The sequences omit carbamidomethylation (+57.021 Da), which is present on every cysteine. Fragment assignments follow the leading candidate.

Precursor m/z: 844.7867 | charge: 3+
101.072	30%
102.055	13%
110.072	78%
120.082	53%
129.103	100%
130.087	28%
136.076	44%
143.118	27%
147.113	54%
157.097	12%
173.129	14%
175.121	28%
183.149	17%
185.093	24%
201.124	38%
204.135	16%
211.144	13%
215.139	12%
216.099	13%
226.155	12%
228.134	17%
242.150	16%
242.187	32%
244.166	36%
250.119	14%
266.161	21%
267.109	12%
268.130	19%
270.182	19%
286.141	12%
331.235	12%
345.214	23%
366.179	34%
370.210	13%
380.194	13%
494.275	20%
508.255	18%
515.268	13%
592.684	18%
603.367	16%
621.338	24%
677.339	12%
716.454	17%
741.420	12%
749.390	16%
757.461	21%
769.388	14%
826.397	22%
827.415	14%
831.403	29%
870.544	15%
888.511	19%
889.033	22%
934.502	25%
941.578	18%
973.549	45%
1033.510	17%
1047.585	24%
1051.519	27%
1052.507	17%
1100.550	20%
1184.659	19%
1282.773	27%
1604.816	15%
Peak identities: 147.113 [y_1 +K], 331.235 [y_3 +AI], 757.461 [y_7], 870.544 [y_8 +I], 941.578 [y_9 +A], 1184.659 [y_11 +NE], 741.420 [y_14++ +PSL], 267.109 [b_2 +Q[+0.9840]H], 380.194 [b_3 +L], 508.255 [b_4 +Q], 621.338 [b_5 +I], 749.390 [b_6 +Q], 1051.519 [b_9 +SSQ], 129.103 [y_1-H2O], 130.087 [y_1-NH3], 242.187 [y_2-H2O], 1033.510 [b_9-H2O], 102.055 [a_1], 370.210 [int(QIQ)], 101.072 [Q immonium], 110.072 [H immonium]
Candidate sequences:
  Q[+0.9840]HLQIQSSQPSLNEAIQNLAAIK (firm)
Modifications: deamidation on Q1 | Error: +1.5 ppm | Explained intensity: 38% | Species: Homo sapiens | Measured neutral mass: 2531.338 Da | Stretches of unproven order: Q1-H2, S7-Q9, P10-L12, N13-E14, Q17-A20, A21-I22

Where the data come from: Species: Homo sapiens. Protein cleavage by trypsin. Method used for fragmentation: HCD.